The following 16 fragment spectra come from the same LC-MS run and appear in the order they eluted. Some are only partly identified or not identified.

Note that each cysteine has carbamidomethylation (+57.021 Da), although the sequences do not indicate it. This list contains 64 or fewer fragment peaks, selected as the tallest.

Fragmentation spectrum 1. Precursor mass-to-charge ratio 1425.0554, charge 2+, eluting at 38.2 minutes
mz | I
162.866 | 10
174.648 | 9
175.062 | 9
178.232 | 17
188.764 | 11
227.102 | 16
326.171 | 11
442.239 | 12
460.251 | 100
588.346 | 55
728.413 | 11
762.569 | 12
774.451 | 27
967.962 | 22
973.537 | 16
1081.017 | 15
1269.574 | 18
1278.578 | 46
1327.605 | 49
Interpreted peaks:
mz,ion
460.251,y4
588.346,y5
774.451,y7
973.537,y9
227.102,internal PE
442.239,y4-H2O
326.171,internal PDI
Ranking:
#1 GYS[Phospho]S[Phospho]PEPDIQDS[Phospho]SGSEAQSVKPSTR (0.05)
#2 GYSS[Phospho]PEPDIQDS[Phospho]SGS[Phospho]EAQSVKPSTR (0.05)
#3 GYSS[Phospho]PEPDIQDS[Phospho]S[Phospho]GSEAQSVKPSTR (0.05)
#4 GYS[Phospho]S[Phospho]PEPDIQDSSGS[Phospho]EAQSVKPSTR (0.05)
#5 something unlisted (0.80)
These differ only in where the modification sits.

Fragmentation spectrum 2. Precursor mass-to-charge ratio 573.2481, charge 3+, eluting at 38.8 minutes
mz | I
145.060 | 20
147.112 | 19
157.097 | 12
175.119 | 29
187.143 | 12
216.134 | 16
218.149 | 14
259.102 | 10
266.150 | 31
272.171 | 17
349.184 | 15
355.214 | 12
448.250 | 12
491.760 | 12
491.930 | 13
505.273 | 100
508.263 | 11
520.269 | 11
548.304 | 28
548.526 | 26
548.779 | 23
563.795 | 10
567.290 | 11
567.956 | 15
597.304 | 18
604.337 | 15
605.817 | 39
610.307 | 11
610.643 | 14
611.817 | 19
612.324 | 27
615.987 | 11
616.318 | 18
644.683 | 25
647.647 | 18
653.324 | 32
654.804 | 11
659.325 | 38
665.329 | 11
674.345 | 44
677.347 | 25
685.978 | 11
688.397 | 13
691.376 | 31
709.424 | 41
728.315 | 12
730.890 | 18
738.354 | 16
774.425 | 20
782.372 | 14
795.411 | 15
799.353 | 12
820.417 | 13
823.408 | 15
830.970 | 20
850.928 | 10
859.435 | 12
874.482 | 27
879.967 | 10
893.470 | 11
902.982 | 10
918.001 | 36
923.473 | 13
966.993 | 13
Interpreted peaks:
mz,ion
505.273,y5
674.345,y7-NH3
691.376,y7
175.119,y1
604.337,y6
349.184,y3
820.417,y8
728.315,b7-H3PO4
448.250,y4
799.353,b8-H3PO4
Ranking:
#1 T[Phospho]LSGEEEAESVGVSSR isolated at M+1 (0.60)
#2 TLS[Phospho]GEEEAESVGVSSR isolated at M+1 (0.35)
These differ only in where the modification sits.

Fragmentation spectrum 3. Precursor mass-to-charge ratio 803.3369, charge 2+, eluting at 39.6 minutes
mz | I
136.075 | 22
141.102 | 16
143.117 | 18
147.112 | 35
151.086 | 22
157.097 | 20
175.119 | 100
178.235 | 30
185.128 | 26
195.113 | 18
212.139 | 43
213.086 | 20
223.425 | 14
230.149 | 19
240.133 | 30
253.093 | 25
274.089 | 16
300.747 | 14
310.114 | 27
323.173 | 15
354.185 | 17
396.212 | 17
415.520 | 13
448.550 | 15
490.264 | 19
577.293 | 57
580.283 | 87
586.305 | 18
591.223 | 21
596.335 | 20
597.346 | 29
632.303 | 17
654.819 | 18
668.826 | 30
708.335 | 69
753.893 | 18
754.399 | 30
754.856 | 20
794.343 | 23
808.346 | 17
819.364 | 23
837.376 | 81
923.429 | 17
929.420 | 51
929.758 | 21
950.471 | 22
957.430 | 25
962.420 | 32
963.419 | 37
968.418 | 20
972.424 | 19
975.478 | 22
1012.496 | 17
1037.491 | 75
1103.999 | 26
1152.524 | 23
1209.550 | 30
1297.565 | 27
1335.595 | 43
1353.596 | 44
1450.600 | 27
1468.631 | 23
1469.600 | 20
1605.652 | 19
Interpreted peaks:
mz,ion
175.119,y1
837.376,y7
1037.491,y9
708.335,y6
577.293,y5
1353.596,y13
1335.595,y13-H2O
1209.550,y11
310.114,b3
1450.600,y14-H2O
253.093,b2
794.343,precursor-H2O(2+)
1152.524,y10
1468.631,y14
819.364,y7-H2O
950.471,y8
490.264,y4
Ranking:
#1 HDGSGDSLEMSSLDR (0.90)

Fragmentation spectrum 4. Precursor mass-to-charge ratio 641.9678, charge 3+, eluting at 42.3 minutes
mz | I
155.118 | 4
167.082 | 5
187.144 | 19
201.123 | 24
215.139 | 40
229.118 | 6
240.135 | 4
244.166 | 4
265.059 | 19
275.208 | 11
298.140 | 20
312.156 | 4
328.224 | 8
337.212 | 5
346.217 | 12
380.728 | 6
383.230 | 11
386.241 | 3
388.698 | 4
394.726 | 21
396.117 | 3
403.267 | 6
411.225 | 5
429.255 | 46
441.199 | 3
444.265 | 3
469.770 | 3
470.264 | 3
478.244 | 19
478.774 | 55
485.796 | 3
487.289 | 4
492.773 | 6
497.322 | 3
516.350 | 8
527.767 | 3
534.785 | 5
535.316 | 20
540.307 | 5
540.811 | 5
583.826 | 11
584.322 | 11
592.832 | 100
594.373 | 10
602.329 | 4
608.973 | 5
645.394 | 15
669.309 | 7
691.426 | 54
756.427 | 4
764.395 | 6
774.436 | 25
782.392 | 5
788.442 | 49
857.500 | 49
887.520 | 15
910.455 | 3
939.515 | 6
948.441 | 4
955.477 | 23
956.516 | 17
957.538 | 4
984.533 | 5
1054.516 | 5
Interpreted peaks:
mz,ion
275.208,y2
764.395,y6
608.973,precursor-H3PO4(3+)
948.441,b10-H3PO4
487.289,y4
470.264,y4-NH3
Ranking:
#1 RMATFGSAGS[Phospho]INYPDKK isolated at M+1 (0.20)
#2 RMATFGS[Phospho]AGSINYPDKK isolated at M+1 (0.15)
#3 RMAT[Phospho]FGSAGSINYPDKK isolated at M+1 (0.10)
#4 something unlisted (0.55)
These differ only in where the modification sits.

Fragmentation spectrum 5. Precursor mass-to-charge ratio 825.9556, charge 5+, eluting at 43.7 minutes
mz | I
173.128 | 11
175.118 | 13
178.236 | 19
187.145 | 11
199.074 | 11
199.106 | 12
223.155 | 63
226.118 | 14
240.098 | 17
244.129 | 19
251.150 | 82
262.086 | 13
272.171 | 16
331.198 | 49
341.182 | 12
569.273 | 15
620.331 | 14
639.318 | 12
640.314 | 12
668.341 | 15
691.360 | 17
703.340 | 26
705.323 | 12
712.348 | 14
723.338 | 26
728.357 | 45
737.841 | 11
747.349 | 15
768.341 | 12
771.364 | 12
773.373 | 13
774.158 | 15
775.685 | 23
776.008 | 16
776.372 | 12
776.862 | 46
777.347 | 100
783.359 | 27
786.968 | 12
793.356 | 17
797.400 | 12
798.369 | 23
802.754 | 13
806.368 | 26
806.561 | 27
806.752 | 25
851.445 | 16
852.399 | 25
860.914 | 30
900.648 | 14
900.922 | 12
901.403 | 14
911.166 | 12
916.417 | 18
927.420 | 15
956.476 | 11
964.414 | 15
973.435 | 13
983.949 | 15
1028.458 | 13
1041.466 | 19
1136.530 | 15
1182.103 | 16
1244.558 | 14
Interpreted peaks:
mz,ion
251.150,b2
223.155,a2
331.198,y3
860.914,b15(2+)
703.340,b12(2+)
806.368,b7-H2O
723.338,b6
852.399,b15-NH3(2+)
775.685,b20(3+)
1041.466,b18(2+)
983.949,b17(2+)
569.273,y10-H3PO4(2+)
1244.558,b21(2+)
973.435,y17-H3PO4(2+)
639.318,b11(2+)
705.323,b6-H2O
Ranking:
#1 HLTQQDTRPAEQSLDMDDKDYSEADGLS[Phospho]ERTT[Phospho]PSK isolated at M+1 (0.40)
#2 HLTQQDTRPAEQSLDMDDKDYSEADGLSERT[Phospho]T[Phospho]PSK isolated at M+1 (0.15)
#3 HLTQQDTRPAEQSLDMDDKDYSEADGLS[Phospho]ERT[Phospho]TPSK isolated at M+1 (0.10)
#4 HLTQQDTRPAEQSLDMDDKDYS[Phospho]EADGLSERTT[Phospho]PSK isolated at M+1 (0.05)
#5 something unlisted (0.30)
These differ only in where the modification sits.

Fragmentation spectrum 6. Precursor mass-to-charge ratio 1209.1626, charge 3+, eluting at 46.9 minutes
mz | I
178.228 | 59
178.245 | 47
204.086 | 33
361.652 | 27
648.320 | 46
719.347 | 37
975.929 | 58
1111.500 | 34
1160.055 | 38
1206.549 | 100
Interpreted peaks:
mz,ion
1206.549,y12
975.929,y19-NH3(2+)
648.320,y6
719.347,y7
Ranking:
#1 TNDSTEQNVSDGT[Phospho]PMPDSYPTTPSSTDAPTSESK isolated at M+1 (0.15)
#2 TNDSTEQNVSDGTPMPDSY[Phospho]PTTPSSTDAPTSESK isolated at M+1 (0.10)
#3 TNDSTEQNVSDGTPMPDS[Phospho]YPTTPSSTDAPTSESK isolated at M+1 (0.05)
#4 TNDSTEQNVS[Phospho]DGTPMPDSYPTTPSSTDAPTSESK isolated at M+1 (0.05)
#5 something unlisted (0.65)
These differ only in where the modification sits.

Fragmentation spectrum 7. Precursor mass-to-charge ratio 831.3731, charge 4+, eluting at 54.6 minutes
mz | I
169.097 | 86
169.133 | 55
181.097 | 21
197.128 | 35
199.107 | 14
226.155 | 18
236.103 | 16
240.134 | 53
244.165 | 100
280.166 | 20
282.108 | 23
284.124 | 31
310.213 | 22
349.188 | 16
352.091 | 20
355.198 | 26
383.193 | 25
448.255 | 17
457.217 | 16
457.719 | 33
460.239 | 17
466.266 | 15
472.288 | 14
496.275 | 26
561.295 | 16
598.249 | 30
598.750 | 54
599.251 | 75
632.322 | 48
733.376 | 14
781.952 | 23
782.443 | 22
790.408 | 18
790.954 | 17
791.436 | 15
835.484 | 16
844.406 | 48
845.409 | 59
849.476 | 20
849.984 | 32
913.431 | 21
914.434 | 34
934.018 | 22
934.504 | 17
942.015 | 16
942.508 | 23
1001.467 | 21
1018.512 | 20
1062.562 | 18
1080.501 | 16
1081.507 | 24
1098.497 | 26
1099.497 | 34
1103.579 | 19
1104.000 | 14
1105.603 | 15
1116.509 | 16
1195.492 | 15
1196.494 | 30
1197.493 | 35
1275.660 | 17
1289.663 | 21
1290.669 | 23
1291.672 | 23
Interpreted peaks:
mz,ion
632.322,y5
1099.497,b9-H2O isotope
1098.497,b9-H2O
1018.512,b9-H3PO4
790.408,b7-H3PO4
1116.509,b9
472.288,y4
733.376,y6
Ranking:
#1 S[Phospho]KKYSDVEVPASVTGHSFASDGDSGTCSPLR isolated at M+1 (0.30)
#2 SKKYS[Phospho]DVEVPASVTGHSFASDGDSGTCSPLR isolated at M+1 (0.15)
#3 something unlisted (0.55)
These differ only in where the modification sits.

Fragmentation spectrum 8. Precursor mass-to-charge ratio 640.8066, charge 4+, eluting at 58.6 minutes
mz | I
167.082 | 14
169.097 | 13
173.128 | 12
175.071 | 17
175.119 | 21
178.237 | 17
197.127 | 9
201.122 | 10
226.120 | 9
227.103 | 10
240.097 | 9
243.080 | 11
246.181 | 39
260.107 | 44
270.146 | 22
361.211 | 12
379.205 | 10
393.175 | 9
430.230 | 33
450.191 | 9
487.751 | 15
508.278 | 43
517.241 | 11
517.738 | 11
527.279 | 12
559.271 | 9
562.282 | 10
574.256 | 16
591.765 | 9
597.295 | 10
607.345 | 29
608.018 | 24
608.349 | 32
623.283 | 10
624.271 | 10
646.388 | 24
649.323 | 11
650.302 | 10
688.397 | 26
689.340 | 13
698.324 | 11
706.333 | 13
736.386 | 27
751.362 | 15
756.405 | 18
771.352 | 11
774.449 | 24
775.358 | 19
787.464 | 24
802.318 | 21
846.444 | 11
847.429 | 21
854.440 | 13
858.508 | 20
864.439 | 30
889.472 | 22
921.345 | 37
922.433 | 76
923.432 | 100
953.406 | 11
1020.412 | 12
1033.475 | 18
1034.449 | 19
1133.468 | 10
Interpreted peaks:
mz,ion
922.433,b8
508.278,y4
246.181,y2
864.439,y7
607.345,y5
736.386,y6
270.146,b3-H2O
847.429,y7-NH3
175.071,b2
487.751,y8-H2O(2+)
361.211,y3
846.444,y7-H2O
Ranking:
#1 SSILES[Phospho]PKKCSN[Deamidated]GVQQEVFDVK (0.80)
#2 something unlisted (0.20)

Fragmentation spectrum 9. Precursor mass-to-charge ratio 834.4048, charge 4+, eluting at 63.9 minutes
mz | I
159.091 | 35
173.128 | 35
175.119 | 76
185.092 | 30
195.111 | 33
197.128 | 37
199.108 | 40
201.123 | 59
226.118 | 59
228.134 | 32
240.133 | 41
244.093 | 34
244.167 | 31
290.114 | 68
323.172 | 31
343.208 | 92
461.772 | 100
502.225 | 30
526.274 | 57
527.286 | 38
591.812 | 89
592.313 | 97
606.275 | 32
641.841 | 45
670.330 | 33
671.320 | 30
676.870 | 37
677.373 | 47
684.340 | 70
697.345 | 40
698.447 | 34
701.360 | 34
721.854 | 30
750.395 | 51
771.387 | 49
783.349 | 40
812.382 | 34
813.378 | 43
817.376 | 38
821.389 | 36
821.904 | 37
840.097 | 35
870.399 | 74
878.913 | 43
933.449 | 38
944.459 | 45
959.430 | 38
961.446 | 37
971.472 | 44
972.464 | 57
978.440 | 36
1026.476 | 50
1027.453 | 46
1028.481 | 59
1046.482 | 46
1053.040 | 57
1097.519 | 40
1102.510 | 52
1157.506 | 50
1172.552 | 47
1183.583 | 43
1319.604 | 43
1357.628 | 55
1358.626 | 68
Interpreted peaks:
mz,ion
461.772,b8(2+)
592.313,b10(2+) isotope
343.208,y3
591.812,b10(2+)
175.119,y1
870.399,y18(2+)
684.340,y8-H3PO4
1028.481,y12-H3PO4
526.274,y6-H3PO4
1157.506,y13-H3PO4
677.373,b12(2+) isotope
971.472,y11-H3PO4
1183.583,b22(2+)
813.378,y9-H3PO4
527.286,b9(2+)
676.870,b12(2+)
821.389,y18-H3PO4(2+)
698.447,b6
228.134,internal GVA
Ranking:
#1 KLETLLHSMEVAQNGVAKEEGTGESAGGS[Phospho]PAR isolated at M+1 (0.90)

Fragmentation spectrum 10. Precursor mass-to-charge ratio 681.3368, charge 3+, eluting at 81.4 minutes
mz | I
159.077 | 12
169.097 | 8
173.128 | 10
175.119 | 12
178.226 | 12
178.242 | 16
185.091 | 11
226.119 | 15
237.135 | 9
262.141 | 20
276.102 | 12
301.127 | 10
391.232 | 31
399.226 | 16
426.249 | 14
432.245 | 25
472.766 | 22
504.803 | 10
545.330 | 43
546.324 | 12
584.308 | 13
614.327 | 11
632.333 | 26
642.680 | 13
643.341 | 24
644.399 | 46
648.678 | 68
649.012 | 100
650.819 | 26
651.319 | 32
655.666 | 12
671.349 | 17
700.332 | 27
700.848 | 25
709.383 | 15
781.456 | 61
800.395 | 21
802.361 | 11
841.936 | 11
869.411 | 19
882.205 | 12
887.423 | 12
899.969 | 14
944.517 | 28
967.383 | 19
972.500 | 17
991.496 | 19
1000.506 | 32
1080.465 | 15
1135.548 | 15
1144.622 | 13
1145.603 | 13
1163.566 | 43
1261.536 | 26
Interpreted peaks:
mz,ion
649.012,precursor-H3PO4(3+) isotope
648.678,precursor-H3PO4(3+)
781.456,y7
644.399,y6
545.330,y5
1163.566,b11-H3PO4
651.319,b12-H3PO4(2+) isotope
1000.506,b10-H3PO4
391.232,y7(2+)
944.517,y8
1261.536,b11
650.819,b12-H3PO4(2+)
700.848,y13-NH3(2+)
432.245,y4
472.766,y8(2+)
800.395,b8-H3PO4
262.141,y2
967.383,b9-H2O
671.349,b7-H3PO4
399.226,internal LGLD
1080.465,b10-H2O
709.383,y13(2+)
426.249,b4-H3PO4
1144.622,y10
887.423,b9-H3PO4
841.936,b16-H3PO4(2+)
614.327,b6-H3PO4
301.127,internal YH
237.135,internal HV
Ranking:
#1 RSLS[Phospho]TSGESLYHVLGLDK (0.45)
#2 RS[Phospho]LSTSGESLYHVLGLDK (0.35)
#3 RSLST[Phospho]SGESLYHVLGLDK (0.10)
#4 RSLSTS[Phospho]GESLYHVLGLDK (0.10)
These differ only in where the modification sits.

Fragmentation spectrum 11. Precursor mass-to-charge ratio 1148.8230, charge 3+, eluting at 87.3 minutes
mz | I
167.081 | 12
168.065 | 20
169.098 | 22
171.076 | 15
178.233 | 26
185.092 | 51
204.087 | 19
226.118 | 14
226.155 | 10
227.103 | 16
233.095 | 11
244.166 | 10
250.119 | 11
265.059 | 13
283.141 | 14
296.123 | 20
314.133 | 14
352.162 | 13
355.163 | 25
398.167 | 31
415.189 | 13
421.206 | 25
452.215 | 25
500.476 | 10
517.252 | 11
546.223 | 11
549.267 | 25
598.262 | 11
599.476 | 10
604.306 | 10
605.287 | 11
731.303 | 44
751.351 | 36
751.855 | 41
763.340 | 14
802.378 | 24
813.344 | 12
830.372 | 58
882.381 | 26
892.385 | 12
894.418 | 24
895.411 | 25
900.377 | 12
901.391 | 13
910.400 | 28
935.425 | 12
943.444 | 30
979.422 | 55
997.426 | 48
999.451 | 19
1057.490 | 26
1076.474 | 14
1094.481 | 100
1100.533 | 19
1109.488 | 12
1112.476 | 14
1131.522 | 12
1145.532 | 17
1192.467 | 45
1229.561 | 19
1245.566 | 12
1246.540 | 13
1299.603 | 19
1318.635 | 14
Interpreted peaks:
mz,ion
1094.481,y10-H3PO4
830.372,b9
185.092,y2-H3PO4
997.426,y9-H3PO4
1192.467,y10
731.303,b8
398.167,b5
943.444,b10
1057.490,b11
452.215,internal PPEQ
549.267,internal PPPEQ
421.206,internal EPPP
355.163,internal PEQ
802.378,a9
169.098,b2
1299.603,b14-NH3
227.103,internal EP
283.141,b4
226.118,b3
314.133,y3-H3PO4
265.059,y2-H2O
415.189,y4-H3PO4
900.377,y8-H3PO4
1245.566,b13
233.095,internal TM
546.223,y5-H3PO4
Ranking:
#1 PAGGDFGEVLNSTANATSTMTTEPPPEQMTES[Phospho]P (0.98)

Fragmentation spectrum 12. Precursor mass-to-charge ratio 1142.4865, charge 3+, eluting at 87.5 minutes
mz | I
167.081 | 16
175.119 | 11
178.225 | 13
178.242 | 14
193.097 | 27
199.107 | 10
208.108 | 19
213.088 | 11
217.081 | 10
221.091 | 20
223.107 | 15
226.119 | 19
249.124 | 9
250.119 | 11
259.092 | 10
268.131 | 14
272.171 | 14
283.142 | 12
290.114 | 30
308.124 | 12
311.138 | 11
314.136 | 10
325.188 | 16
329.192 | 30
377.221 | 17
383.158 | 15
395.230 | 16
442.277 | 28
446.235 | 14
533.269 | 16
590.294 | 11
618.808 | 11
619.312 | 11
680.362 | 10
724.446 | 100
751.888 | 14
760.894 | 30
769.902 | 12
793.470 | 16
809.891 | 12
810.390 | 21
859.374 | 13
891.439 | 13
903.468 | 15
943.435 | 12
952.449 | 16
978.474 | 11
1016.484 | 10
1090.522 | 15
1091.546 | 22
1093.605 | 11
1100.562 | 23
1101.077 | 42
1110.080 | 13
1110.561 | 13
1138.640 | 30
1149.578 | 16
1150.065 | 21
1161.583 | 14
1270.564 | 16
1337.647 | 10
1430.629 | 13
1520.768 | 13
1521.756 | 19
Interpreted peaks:
mz,ion
724.446,y7
1138.640,y11-H3PO4
290.114,b3-H2O
329.192,y3
442.277,y4
193.097,a2
810.390,y15-H3PO4(2+) isotope
221.091,b2
395.230,internal SPPL
952.449,y18-H3PO4(2+)
793.470,y8-H3PO4
272.171,y2
891.439,y8
308.124,b3
809.891,y15-H3PO4(2+)
175.119,y1
619.312,y11(2+) isotope
618.808,y11(2+)
314.136,internal PSE
Ranking:
#1 GYSYFT[Phospho]GSSPPLSPSTPSES[Phospho]PTFS[Phospho]PGKLGPR (0.25)
#2 GYSYFT[Phospho]GSSPPLSPST[Phospho]PSESPTFS[Phospho]PGKLGPR (0.25)
#3 GYSYFT[Phospho]GSSPPLSPS[Phospho]TPSESPTFS[Phospho]PGKLGPR (0.10)
#4 GYSYFT[Phospho]GSSPPLSPSTPS[Phospho]ESPTFS[Phospho]PGKLGPR (0.10)
#5 something unlisted (0.30)
These differ only in where the modification sits.

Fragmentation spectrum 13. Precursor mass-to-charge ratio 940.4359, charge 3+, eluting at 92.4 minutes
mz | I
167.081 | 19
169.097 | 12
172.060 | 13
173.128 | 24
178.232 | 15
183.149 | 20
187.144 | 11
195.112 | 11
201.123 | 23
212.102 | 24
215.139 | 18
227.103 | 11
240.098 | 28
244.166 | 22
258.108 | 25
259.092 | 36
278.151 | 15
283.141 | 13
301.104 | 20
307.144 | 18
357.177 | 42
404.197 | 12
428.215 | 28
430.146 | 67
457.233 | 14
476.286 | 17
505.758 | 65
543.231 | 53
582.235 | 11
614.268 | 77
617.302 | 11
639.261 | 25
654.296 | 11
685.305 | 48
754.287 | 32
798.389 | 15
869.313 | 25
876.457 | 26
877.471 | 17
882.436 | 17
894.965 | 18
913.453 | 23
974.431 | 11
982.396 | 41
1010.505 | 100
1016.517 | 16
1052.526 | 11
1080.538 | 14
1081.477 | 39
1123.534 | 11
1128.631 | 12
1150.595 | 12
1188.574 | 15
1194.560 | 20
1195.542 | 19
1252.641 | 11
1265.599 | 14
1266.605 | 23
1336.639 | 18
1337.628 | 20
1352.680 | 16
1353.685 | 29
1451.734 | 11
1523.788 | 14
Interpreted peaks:
mz,ion
1010.505,y9
505.758,y9(2+)
1353.685,y12
913.453,y8
244.166,y2
457.233,y8(2+)
404.197,y3
1252.641,y11
Ranking:
#1 SMPNLGDEMLS[Phospho]PITLEPPQNGLCPK isolated at M+1 (0.45)
#2 S[Phospho]MPNLGDEMLSPITLEPPQNGLCPK isolated at M+1 (0.35)
#3 something unlisted (0.20)
These differ only in where the modification sits.

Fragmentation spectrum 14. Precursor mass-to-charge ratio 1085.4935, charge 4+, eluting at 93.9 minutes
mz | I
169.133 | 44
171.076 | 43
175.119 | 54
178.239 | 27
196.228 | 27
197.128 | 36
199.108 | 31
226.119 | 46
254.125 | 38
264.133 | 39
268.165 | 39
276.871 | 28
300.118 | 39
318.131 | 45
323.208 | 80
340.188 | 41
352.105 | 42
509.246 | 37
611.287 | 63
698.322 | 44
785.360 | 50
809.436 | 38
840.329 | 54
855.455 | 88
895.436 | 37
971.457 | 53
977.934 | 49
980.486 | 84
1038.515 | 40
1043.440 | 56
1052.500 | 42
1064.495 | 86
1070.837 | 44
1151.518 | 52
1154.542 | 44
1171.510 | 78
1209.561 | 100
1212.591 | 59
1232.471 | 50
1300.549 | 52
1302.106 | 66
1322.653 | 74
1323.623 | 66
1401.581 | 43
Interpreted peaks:
mz,ion
1171.510,y10
611.287,y5
1043.440,y9
840.329,b7
175.119,y1
1300.549,y11
785.360,y7
977.934,y18-NH3(2+)
318.131,b3
698.322,y6
1401.581,y12
171.076,b2-H2O
340.188,internal PLE
300.118,b3-H2O
268.165,internal GPL
Ranking:
#1 TSEFPT[Phospho]PLFSGPLEPVACGSVISEGSPLTEQEESSPSHDR isolated at M+1 (0.45)
#2 TSEFPTPLFS[Phospho]GPLEPVACGSVISEGSPLTEQEESSPSHDR isolated at M+1 (0.15)
#3 TSEFPTPLFSGPLEPVACGS[Phospho]VISEGSPLTEQEESSPSHDR isolated at M+1 (0.10)
#4 TSEFPTPLFSGPLEPVACGSVISEGS[Phospho]PLTEQEESSPSHDR isolated at M+1 (0.05)
#5 something unlisted (0.25)
These differ only in where the modification sits.

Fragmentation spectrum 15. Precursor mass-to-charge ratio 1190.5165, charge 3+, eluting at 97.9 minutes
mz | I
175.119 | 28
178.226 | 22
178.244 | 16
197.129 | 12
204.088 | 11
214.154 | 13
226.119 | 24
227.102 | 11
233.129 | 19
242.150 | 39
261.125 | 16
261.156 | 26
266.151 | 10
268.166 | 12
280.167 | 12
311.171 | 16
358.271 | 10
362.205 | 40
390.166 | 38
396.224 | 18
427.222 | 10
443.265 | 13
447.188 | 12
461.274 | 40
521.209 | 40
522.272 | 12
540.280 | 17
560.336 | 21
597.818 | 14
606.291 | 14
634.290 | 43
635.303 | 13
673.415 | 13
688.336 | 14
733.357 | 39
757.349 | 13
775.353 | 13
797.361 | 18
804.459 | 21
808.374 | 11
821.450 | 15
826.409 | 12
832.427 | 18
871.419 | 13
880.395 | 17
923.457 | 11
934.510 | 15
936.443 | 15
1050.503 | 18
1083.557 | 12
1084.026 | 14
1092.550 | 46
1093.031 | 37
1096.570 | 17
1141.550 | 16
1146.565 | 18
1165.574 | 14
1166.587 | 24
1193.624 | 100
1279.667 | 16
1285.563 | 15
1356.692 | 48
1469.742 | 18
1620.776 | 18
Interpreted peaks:
mz,ion
1193.624,y10
1356.692,y11
634.290,internal PYEML
362.205,y3
461.274,y4
521.209,internal PYEM
733.357,internal PYEMLV
242.150,b2
390.166,internal PYE
261.156,y2
804.459,y7
560.336,y5
1469.742,y12
396.224,internal PGLQ
1096.570,y9
540.280,y9-NH3(2+)
311.171,b3-H3PO4
688.336,b6-H3PO4
214.154,a2
673.415,y6
775.353,b7-H3PO4
443.265,y4-H2O
268.166,internal PGL
Ranking:
#1 LQS[Phospho]TEFSPS[Phospho]GSEAGS[Phospho]PGLQIYPYEMLVVTNK (0.15)
#2 LQSTEFS[Phospho]PSGS[Phospho]EAGS[Phospho]PGLQIYPYEMLVVTNK (0.15)
#3 LQSTEFS[Phospho]PS[Phospho]GSEAGS[Phospho]PGLQIYPYEMLVVTNK (0.15)
#4 LQS[Phospho]TEFSPSGS[Phospho]EAGS[Phospho]PGLQIYPYEMLVVTNK (0.15)
#5 something unlisted (0.40)
These differ only in where the modification sits.

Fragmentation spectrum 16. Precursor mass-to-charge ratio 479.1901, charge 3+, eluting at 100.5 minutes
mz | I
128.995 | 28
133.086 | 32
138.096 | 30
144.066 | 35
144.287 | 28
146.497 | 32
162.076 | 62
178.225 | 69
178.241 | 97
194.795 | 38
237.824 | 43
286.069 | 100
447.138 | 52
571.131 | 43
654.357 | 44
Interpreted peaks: no assignments
Ranking: unknown

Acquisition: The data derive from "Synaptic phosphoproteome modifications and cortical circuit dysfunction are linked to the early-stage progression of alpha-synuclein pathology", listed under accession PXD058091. Origin (species): Mus musculus. Digestion: trypsin. The measurements used Orbitrap Fusion Lumos as the mass spectrometer and HCD for fragmentation.